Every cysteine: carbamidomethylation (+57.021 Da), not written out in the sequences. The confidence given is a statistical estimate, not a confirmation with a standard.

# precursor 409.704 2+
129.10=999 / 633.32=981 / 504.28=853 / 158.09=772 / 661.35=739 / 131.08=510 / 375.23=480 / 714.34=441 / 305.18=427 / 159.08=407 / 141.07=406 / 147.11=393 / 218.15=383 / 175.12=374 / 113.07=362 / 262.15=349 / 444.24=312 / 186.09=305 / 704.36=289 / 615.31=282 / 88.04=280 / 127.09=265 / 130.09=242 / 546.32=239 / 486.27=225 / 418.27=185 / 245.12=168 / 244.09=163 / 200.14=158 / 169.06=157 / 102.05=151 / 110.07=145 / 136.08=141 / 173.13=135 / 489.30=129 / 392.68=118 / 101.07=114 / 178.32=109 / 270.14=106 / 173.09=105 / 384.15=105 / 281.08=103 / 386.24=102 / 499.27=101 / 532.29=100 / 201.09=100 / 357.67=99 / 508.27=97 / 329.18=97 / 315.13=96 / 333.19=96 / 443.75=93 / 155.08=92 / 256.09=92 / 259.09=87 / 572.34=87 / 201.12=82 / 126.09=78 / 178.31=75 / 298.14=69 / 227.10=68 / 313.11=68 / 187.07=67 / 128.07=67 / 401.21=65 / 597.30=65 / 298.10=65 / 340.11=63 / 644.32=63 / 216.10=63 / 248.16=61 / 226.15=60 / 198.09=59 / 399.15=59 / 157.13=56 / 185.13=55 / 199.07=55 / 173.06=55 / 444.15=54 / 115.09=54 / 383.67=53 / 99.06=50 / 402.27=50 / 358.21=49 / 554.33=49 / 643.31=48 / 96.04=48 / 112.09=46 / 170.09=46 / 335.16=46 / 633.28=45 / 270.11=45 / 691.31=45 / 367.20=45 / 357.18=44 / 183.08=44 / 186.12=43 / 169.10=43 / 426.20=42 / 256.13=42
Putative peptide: NAEEISR, 0.98
Modifications: none; Molecular formula: C32H55N11O14; Matched intensity: 32%; Bonds covered: 6 of 6; Measured neutral mass: 817.393 Da
Assigned peaks: Imm-E 102.05, Imm-R-NH3 112.09, a2 158.09, b2-NH3 169.06, y1 175.12, b2 186.09, y2-NH3 245.12, y2 262.15, b3-NH3 298.10, b3 315.13, y3-NH3 358.21, y3 375.23, y4-H2O 486.27, y4 504.28, y5-H2O 615.31, y5 633.32, y6 704.36

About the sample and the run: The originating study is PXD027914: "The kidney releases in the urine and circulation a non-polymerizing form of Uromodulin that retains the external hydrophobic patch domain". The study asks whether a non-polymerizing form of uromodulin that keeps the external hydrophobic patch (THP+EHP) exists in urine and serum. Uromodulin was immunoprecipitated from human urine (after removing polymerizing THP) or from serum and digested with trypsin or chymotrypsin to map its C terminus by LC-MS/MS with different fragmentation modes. The sample: organism: Homo sapiens; method: Orbitrap Fusion Lumos, trypsin digest, EThcD. Digestion protease: trypsin. Fragmentation was carried out by HCD.